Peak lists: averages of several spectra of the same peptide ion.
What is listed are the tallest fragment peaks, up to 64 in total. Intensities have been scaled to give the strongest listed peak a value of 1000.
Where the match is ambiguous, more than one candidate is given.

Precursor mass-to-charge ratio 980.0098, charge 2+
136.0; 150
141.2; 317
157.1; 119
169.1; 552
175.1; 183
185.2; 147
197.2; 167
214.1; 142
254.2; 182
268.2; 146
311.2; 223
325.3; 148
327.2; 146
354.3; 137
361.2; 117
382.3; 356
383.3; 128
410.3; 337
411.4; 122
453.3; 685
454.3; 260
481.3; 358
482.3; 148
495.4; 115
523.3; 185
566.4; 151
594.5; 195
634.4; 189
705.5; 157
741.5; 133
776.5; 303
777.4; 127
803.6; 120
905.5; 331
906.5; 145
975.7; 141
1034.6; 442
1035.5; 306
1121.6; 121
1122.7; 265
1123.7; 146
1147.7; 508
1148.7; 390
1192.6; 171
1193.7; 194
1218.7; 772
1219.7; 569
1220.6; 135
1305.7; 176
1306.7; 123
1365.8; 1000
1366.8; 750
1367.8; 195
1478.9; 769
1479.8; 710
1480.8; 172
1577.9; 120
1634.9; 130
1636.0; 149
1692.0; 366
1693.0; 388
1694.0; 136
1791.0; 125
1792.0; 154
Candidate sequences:
  APVGGVLFALEEAASWWR [very high, 99%]
Modified residues: none | Cleavages seen: 15 of 17
Peak annotations:
141.2 a2
157.1 y1-H2O
169.1 b2
175.1 y1
268.2 b3
325.3 b4
354.3 a5
361.2 y2
382.3 b5
383.3 b5 M+1
481.3 b6
482.3 b6 M+1
566.4 a7
594.5 b7
634.4 y4
705.5 y5
741.5 b8
776.5 y6
777.4 y6 M+1
905.5 y7
906.5 y7 M+1
1034.6 y8
1035.5 y8 M+1
1147.7 y9
1148.7 y9 M+1
1218.7 y10
1219.7 y10 M+1
1365.8 y11
1366.8 y11 M+1
1478.9 y12
1479.8 y12 M+1
1577.9 y13
1634.9 y14
1636.0 y14 M+1
1692.0 y15
1693.0 y15 M+1
1791.0 y16
1792.0 y16 M+1

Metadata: Species of origin: Zea mays. MS2 fragmentation method: HCD. Low-resolution MS/MS; allow 0.5 m/z on fragment masses.